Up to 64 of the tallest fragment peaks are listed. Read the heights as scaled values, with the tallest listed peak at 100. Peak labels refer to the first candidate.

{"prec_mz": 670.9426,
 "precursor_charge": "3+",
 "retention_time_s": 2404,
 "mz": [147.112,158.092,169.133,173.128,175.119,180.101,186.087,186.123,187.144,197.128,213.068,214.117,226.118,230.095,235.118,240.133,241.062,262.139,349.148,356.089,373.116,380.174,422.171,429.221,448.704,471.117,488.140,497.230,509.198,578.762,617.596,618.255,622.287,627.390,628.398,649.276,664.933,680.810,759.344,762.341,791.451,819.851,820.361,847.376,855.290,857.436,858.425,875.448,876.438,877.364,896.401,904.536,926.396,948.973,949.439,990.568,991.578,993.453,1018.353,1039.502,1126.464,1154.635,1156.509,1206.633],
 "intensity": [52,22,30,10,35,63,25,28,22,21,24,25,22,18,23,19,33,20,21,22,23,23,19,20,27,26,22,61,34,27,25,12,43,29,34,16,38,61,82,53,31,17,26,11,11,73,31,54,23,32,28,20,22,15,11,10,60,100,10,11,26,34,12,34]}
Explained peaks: {"y1": 147.112, "a2": 230.095, "internal PH": 235.118, "y2": 262.139, "b3": 373.116, "y6 2+": 380.174, "y3": 422.171, "y7 2+": 448.704, "b4": 488.140, "y8 2+": 497.230, "y4": 509.198, "y9 2+": 578.762, "y15 3+": 617.596, "y5": 622.287, "prec-H2O 3+": 664.933, "y11 2+": 680.810, "y6": 759.344, "y12 2+": 762.341, "y13 2+": 819.851, "b7": 855.290, "y14 2+": 877.364, "y7": 896.401, "y8": 993.453, "b8": 1018.353, "y9": 1156.509}
Hits:
#1 C(cam)PDDYGFYPHHLSC(cam)DK	99%
Elemental formula: C88H119N23O28S2
Precursor mass error: +1.2 ppm
Bond coverage: 14 of 15
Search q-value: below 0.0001
Observed mass: 2009.806 Da
Residues whose order the peaks leave open: G6-F7

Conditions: The sample analysed here came from Nasonia vitripennis. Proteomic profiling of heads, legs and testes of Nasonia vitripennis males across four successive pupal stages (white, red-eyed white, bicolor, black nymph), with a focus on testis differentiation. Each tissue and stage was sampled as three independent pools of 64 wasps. For digestion, trypsin was used. Recorded on Q Exactive HF.